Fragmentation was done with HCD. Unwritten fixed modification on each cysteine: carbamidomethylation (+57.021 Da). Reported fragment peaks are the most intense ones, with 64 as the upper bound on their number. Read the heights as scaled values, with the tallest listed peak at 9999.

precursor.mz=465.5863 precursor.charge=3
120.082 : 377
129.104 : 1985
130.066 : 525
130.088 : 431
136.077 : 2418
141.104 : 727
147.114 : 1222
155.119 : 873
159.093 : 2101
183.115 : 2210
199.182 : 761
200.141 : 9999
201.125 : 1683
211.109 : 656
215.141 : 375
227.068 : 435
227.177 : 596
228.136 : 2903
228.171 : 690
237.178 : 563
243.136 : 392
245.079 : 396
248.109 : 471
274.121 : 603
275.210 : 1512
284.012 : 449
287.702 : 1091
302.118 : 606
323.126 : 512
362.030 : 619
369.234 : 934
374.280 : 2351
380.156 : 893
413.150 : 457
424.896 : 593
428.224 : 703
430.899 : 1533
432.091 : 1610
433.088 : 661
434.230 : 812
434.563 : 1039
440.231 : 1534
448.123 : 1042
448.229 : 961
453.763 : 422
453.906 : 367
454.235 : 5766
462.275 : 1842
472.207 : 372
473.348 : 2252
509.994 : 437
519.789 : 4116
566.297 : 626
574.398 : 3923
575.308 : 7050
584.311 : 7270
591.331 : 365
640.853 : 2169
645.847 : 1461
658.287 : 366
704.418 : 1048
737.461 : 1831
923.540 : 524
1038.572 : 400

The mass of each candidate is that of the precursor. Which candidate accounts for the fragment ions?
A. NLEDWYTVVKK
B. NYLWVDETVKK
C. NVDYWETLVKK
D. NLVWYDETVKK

A; NLEDWYTVVKK.

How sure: very high, 99%
Ion assignments:
129.104  y1-H2O
130.088  y1-NH3
136.077  Y immonium
147.114  y1
159.093  W immonium
183.115  TV-H2O internal
200.141  a2
201.125  TV internal
211.109  b2-NH3
215.141  LE-CO internal
227.068  ED-H2O internal
228.136  b2
228.171  VK internal
237.178  y4++
243.136  LE internal
245.079  ED internal
274.121  DW-CO internal
275.210  y2
287.702  y5++
302.118  DW internal
369.234  y6++
374.280  y3
453.763  y7-NH3++
462.275  y7++
472.207  b4
473.348  y4
519.789  y8++
574.398  y5
575.308  y9-H2O++
584.311  y9++
640.853  y10++
658.287  b5
737.461  y6
923.540  y7
1038.572  y8